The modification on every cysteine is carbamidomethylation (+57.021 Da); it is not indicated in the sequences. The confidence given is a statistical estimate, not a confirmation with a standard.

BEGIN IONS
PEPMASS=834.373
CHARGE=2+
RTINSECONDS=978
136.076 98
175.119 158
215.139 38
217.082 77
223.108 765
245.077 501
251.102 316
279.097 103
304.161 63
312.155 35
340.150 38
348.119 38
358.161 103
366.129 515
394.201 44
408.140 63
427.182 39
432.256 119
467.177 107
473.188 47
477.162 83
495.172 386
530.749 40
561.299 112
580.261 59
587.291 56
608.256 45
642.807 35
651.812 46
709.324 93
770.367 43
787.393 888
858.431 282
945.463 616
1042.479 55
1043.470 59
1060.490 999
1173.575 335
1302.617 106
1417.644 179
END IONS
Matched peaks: 175.119 (y1 +R), 304.161 (y2 +E), 432.256 (y3 +K), 561.299 (y4 +E), 787.393 (y6 +PE), 858.431 (y7 +A), 945.463 (y8 +S), 1060.490 (y9 +D), 530.749 (y9 2+), 1173.575 (y10 +I), 587.291 (y10 2+), 1302.617 (y11 +Q[Deamidated]), 651.812 (y11 2+), 1417.644 (y12 +D), 709.324 (y12 2+), 251.102 (b2 +SY), 366.129 (b3 +D), 495.172 (b4 +Q[Deamidated]), 608.256 (b5 +I), 770.367 (y6-NH3), 1042.479 (y9-H2O), 1043.470 (y9-NH3), 642.807 (y11-H2O 2+), 348.119 (b3-H2O), 477.162 (b4-H2O), 223.108 (a2), 467.177 (a4), 580.261 (a5), 217.082 (DQ[Deamidated]-CO internal), 245.077 (DQ[Deamidated] internal), 279.097 (YD internal), 358.161 (DQ[Deamidated]I internal), 408.140 (YDQ[Deamidated] internal), 427.182 (APEE internal), 473.188 (DQ[Deamidated]ID internal), 136.076 (Imm-Y)
Best candidate: SYDQ[Deamidated]IDSAPEEKER, 99%
PTMs: deamidation on Q4 | Molecular formula: C69H106N18O30 | Intensity explained: 98% | Cleavages seen: 11 of 13 | Observed mass: 1666.731 Da | Stretches of unproven order: S1-Y2, P9-E10

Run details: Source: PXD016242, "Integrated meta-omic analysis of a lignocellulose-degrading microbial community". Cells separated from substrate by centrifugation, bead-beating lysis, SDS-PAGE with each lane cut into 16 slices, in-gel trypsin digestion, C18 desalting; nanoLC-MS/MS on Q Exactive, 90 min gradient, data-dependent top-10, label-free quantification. The digestion used trypsin. Run on Q Exactive, fragmented with HCD.